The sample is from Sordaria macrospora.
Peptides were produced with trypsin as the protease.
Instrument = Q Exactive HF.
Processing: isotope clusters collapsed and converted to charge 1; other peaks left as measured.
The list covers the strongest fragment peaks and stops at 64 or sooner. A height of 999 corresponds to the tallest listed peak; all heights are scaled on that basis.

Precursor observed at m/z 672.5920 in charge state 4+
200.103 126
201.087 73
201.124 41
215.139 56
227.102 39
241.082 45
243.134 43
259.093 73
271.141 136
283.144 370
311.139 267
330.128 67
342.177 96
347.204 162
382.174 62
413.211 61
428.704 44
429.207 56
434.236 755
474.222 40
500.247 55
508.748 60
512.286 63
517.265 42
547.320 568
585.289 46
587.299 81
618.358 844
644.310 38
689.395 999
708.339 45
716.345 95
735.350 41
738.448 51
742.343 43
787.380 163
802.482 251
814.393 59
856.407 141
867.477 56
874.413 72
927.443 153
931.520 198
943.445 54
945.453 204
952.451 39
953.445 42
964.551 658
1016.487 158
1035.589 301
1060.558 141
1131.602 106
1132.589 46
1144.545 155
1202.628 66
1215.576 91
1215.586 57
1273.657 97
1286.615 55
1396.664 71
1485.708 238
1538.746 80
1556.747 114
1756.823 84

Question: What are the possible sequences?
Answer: SKEELEASAAQAAQAAAEEIAALSTAR, probability 99%

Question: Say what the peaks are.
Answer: y3 = 347.20, y4 = 434.24, y5 = 547.32, y6 = 618.36, y7 = 689.40, y8 = 802.48, y9 = 931.52, y10 = 1060.56, y11 = 1131.60, y12 = 1202.63, y13 = 1273.66, b4 = 474.22, b5 = 587.30, b6 = 716.35, b7 = 787.38, b8 = 874.41, b9 = 945.45, b10 = 1016.49, b10^2+ = 508.75, b11 = 1144.55, b12 = 1215.59, b13 = 1286.62, b15 = 1485.71, b16 = 1556.75, b17^2+ = 814.39, b18 = 1756.82, b19^2+ = 943.45, b8-18 = 856.41, b8-18^2+ = 428.70, b9-18 = 927.44, b14-18 = 1396.66, b16-18 = 1538.75, AQ internal = 200.10, EA internal = 201.09, LS internal = 201.12, EL-28 internal = 215.14, EE-18 internal = 241.08, EL internal = 243.13, EE internal = 259.09, AAQ internal = 271.14, AEE internal = 330.13, AAQA internal = 342.18

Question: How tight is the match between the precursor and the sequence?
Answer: Using the theoretical m/z of 672.5925, one obtains an error of -0.8 ppm.